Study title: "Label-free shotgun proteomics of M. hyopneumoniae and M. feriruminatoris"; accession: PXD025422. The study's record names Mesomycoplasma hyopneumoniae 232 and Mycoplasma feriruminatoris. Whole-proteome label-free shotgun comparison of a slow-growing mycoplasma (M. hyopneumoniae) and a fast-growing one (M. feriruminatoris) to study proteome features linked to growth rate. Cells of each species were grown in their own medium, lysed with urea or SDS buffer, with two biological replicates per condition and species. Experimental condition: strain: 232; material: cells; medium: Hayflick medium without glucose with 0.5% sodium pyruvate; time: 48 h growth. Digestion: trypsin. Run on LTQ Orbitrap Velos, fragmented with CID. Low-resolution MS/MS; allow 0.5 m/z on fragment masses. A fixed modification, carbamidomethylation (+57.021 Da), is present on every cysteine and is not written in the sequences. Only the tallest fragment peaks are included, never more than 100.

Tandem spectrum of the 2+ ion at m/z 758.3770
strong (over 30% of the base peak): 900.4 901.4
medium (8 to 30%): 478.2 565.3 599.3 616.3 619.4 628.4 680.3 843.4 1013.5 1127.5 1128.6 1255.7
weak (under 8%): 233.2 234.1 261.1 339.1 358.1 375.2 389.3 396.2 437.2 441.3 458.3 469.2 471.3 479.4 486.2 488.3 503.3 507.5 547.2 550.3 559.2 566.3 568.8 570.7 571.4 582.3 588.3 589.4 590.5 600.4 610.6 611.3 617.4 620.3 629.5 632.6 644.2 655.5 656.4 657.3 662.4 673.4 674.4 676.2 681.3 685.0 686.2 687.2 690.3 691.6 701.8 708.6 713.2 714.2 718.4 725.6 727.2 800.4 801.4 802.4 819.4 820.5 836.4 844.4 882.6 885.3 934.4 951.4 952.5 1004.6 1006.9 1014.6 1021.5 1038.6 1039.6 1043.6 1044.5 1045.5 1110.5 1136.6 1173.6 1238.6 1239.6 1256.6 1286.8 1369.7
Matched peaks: 478.2 = y4, 565.3 = y5 +S, 680.3 = y6 +D, 843.4 = y7 +Y, 900.4 = y8 +G, 1013.5 = y9 +L, 1127.5 = y10 +N, 1255.7 = y11 +Q, 628.4 = y11²⁺, 685.0 = y12²⁺ +L, 261.1 = b2 +FL, 389.3 = b3 +Q, 503.3 = b4 +N, 616.3 = b5 +L, 673.4 = b6 +G, 836.4 = b7 +Y, 951.4 = b8 +D, 1038.6 = b9 +S, 1369.7 = b12 +PFS, 1110.5 = y10-NH3, 1238.6 = y11-NH3, 619.4 = y11-H2O²⁺, 486.2 = b4-NH3, 599.3 = b5-NH3, 656.4 = b6-NH3, 819.4 = b7-NH3, 1021.5 = b9-NH3, 233.2 = a2, 588.3 = a5, 479.4 = y4 isotope, 566.3 = y5 isotope, 600.4 = b5-NH3 isotope, 617.4 = b5 isotope, 657.3 = b6-NH3 isotope, 674.4 = b6 isotope, 681.3 = y6 isotope, 820.5 = b7-NH3 isotope, 844.4 = y7 isotope, 901.4 = y8 isotope, 952.5 = b8 isotope, 1014.6 = y9 isotope, 1039.6 = b9 isotope, 1128.6 = y10 isotope, 1239.6 = y11-NH3 isotope, 1256.6 = y11 isotope
Ranking: {"FLQNLGYDSPFSK": "99%"}
PTMs: none | Elemental formula: C71H102N16O21 | Mass error: -0.7 ppm | Backbone bonds with an ion: 10 of 12 | Protein: ribonucleoside-diphosphate reductase (nrdF, Q601P5) | Location: 295-307 | Observed mass: 1514.739 Da | Residues whose order the peaks leave open: P10-S12